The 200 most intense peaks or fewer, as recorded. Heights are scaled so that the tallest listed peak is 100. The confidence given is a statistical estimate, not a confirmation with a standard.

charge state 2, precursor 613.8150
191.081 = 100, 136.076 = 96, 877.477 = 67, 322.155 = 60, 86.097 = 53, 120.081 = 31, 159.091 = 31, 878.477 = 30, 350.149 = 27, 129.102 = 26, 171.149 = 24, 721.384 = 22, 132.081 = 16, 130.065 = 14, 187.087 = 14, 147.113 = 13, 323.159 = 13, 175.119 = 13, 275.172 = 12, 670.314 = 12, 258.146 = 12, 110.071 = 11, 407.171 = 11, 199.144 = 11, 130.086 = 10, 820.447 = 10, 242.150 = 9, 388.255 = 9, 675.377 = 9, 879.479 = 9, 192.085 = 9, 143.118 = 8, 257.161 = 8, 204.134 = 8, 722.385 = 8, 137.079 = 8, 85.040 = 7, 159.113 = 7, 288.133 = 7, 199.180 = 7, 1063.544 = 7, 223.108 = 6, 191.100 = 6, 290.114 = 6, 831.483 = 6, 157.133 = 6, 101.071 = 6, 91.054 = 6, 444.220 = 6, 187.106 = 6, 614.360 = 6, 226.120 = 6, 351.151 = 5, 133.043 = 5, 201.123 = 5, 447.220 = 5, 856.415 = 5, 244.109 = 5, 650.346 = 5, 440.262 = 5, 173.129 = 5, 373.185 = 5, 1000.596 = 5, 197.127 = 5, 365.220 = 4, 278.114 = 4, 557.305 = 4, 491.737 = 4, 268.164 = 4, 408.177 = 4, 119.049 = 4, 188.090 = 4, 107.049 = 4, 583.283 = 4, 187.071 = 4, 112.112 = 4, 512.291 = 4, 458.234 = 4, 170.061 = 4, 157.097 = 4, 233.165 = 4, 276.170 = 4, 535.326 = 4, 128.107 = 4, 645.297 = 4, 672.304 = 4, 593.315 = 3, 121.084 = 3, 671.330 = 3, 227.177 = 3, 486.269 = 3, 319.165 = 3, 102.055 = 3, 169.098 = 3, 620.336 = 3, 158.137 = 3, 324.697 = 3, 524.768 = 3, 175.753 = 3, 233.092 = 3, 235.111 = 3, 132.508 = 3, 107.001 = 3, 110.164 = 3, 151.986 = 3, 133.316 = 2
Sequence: YWGVAS(+27.99)FLQK, probability 0.90
Mods: formylation on S6
Formula: C60H83N13O15
Precursor error: +1.9 ppm
Share of listed intensity explained: 55%
Protein match: Retinol-binding protein 4 (RBP4, P02753)
Taxon: Homo sapiens
Neutral mass: 1225.615 Da
Order not fixed by the main ion series: none
What each peak is: y1 (147.113); y2 (275.172); y3 (388.255); y4 (535.326); y5 (650.346); y6 (721.384); y7 (820.447); y8 (877.477); y9 (1063.544); b2 (350.149); b3 (407.171); y1-H2O (129.102); y1-NH3 (130.086); y2-H2O (257.161); y2-NH3 (258.146); a2 (322.155); internal GV (157.097); internal AS(+27.99) (187.071); internal LQ (242.150); internal WG (244.109); internal AS(+27.99)FL (447.220); L/I immonium (86.097); Q immonium (101.071); F immonium (120.081); Y immonium (136.076); W immonium (159.091); F immonium M+1 (121.084); Y immonium M+1 (137.079); a2 M+1 (323.159); b2 M+1 (351.151); b3 M+1 (408.177); y6 M+1 (722.385); y8 M+1 (878.477); y8 M+2 (879.479)

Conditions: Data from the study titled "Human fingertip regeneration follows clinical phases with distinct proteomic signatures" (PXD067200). Species sampled: Homo sapiens. Human fingertip amputations were treated with a silicone finger cap with a reservoir from which wound fluid was collected at regular intervals during regeneration. Wound fluid proteomes were profiled by gel-based LC-MS/MS to characterize four clinically defined regeneration phases (coagulation, hypergranulation, proliferation, epithelialization). Each wound fluid sample was separated on a gel and cut into several regions that were measured separately. Sample conditions: material: wound fluid; clinical group: fingertip amputation wound; treatment: silicone finger cap. Protein digestion was performed with trypsin. MS used: Q Exactive HF.